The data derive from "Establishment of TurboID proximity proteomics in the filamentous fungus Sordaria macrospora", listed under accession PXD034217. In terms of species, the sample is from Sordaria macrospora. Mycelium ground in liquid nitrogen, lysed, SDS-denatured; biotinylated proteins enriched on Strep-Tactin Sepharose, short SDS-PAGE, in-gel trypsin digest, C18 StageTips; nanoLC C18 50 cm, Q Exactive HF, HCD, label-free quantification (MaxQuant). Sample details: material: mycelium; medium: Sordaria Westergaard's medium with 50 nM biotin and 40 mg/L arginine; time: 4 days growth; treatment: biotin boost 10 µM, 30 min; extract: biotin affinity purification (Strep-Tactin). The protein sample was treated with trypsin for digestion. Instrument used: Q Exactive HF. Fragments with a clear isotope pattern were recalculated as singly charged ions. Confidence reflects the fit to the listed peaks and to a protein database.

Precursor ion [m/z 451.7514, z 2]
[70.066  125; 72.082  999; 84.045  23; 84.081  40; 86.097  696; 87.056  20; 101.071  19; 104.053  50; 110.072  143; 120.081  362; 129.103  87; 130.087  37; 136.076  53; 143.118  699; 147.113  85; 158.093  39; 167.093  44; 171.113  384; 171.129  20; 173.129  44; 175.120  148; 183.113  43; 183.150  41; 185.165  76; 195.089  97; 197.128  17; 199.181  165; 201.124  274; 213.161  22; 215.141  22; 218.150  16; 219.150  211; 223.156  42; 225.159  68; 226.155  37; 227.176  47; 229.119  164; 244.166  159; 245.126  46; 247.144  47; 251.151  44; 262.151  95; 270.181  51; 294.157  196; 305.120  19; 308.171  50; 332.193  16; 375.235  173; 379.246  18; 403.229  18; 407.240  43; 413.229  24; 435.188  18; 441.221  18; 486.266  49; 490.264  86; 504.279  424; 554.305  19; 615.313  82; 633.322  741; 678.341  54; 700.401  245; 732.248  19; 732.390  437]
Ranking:
  GLVEELSR (0.99)
Modifications: none; Elemental formula: C38H67N11O14; Error: +1.5 ppm; Bonds covered: 6 of 7; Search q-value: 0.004; Source protein: Uncharacterized protein (SMACR_05559, A0A8S8ZTV1); Protein's organism: Sordaria macrospora; Stretches of unproven order: G1-L2
Labelled peaks: {"immonium V": 72.082, "y5": 633.322, "a2": 143.118, "immonium L/I": 86.097, "y6": 732.390, "y4": 504.279, "b2": 171.113, "internal LS": 201.124, "y3": 375.235, "internal VE": 229.119, "y1": 175.120, "y2": 262.151, "y5-H2O": 615.313, "internal LV-CO": 185.165, "b3": 270.181, "y4-H2O": 486.266, "y2-NH3": 245.126, "internal LS-CO": 173.129, "internal LS-H2O": 183.113, "y1-NH3": 158.093, "immonium E-H2O": 84.045, "internal LV": 213.161}